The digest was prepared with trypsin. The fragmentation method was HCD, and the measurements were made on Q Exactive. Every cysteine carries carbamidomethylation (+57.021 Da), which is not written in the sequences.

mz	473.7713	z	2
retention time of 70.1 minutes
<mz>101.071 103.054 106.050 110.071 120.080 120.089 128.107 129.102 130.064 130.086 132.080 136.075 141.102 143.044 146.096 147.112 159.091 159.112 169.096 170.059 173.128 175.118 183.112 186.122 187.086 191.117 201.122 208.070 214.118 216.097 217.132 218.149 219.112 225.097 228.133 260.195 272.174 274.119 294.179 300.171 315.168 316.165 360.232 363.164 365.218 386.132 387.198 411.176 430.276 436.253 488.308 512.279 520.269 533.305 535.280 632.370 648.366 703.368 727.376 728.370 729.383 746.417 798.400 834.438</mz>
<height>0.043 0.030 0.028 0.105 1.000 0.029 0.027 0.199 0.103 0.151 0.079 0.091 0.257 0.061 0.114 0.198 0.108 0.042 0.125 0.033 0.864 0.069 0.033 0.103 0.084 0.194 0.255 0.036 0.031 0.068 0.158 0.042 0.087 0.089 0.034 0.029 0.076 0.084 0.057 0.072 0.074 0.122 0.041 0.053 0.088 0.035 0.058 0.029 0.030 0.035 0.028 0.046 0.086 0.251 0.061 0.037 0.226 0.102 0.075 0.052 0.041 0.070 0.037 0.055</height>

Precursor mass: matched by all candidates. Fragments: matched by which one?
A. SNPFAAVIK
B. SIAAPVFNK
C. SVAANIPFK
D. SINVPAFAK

Option D: SINVPAFAK. Looking at matched b and y ions, we get 2 for A, 3 for B, 2 for C and 10 for D.

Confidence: almost certain, 99%
Assignments: immonium F = 120.080 | y1-H2O = 129.102 | y1-NH3 = 130.086 | int. PA-CO = 141.102 | y1 = 147.112 | int. PA = 169.096 | a2 = 173.128 | b2-H2O = 183.112 | int. NV-CO = 186.122 | int. AF-CO = 191.117 | b2 = 201.122 | int. NV = 214.118 | y2 = 218.149 | int. AF = 219.112 | int. IN = 228.133 | b3 = 315.168 | int. PAF = 316.165 | y3 = 365.218 | int. PAFA = 387.198 | y4 = 436.253 | y5 = 533.305 | y6 = 632.370 | b7 = 729.383 | y7 = 746.417